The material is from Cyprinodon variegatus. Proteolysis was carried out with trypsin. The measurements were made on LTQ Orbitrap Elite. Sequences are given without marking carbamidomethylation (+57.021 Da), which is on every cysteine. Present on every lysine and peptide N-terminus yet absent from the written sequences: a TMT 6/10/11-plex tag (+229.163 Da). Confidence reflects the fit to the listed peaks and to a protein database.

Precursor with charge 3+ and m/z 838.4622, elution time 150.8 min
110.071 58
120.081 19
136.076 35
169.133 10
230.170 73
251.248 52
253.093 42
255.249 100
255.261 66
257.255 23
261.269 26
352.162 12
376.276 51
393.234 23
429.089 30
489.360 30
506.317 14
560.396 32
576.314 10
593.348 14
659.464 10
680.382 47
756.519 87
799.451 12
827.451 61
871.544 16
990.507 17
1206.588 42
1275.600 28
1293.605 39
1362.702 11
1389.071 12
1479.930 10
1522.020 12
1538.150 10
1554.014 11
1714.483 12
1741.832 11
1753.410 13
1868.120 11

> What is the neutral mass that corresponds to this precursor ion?
In daltons, 2512.365, from (m/z − 1.00728) × 3.

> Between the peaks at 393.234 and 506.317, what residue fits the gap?
It works out to 113.083, which fits leucine or isoleucine (L/I) (residue mass 113.084).

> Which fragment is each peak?
y1 +K = 376.276, y2 +L = 489.360, y3 +A = 560.396, y4 +V = 659.464, y5 +P = 756.519, y6 +D = 871.544, b1 +Y = 393.234, b2 +L = 506.317, b3 +S = 593.348, b4 +S = 680.382, b5 +F = 827.451, b6 +Y = 990.507, b8 +TD = 1206.588, b9-H2O = 1275.600, a5 = 799.451, internal HD = 253.093, internal VHD = 352.162, imm H = 110.071, imm F = 120.081, imm Y = 136.076, intact tag = 230.170

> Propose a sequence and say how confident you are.
* YLSSFYTDSLVHDPVALK: firm

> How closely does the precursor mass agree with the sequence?
With a calculated m/z of 838.4613, the error comes to +1.1 ppm.